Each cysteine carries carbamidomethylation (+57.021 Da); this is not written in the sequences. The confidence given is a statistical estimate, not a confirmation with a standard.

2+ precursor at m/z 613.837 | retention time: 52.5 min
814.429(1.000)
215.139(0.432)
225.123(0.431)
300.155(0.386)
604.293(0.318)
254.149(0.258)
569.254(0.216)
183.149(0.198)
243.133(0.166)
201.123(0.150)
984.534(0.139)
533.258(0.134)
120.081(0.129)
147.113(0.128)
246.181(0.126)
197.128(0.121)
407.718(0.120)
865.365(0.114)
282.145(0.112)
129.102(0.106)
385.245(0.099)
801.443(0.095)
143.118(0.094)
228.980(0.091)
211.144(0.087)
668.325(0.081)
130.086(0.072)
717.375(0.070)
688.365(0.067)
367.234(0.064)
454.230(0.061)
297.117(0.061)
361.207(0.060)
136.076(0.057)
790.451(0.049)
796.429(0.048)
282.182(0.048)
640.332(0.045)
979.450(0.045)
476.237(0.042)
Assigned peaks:
147.113: y1
246.181: y2
361.207: y3
476.237: y4
533.258: y5
604.293: y6
717.375: y7
814.429: y8
407.718: y8(2+)
984.534: y10
243.133: b2
300.155: b3
129.102: y1-18
130.086: y1-17
796.429: y8-18
225.123: b2-18
282.145: b3-18
215.139: a2
183.149: internal-LP-28
211.144: internal-LP
282.182: internal-PIA
454.230: internal-PIAGD
569.254: internal-PIAGDD
ID: ELGLPIAGDDVK
Confidence in the match: high
Monoisotopic mass: 1225.6554 Da
Order not shown by the fragments: E1-L2

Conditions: Experimental condition: organism: Metallosphaera javensis and Candidatus Micrarchaeota ARM-1; material: whole cells; treatment: co-culture with symbiont ARM-1. The peptides come from proteins digested with trypsin. Spectra were acquired by HCD fragmentation; the instrument was Orbitrap Exploris 480.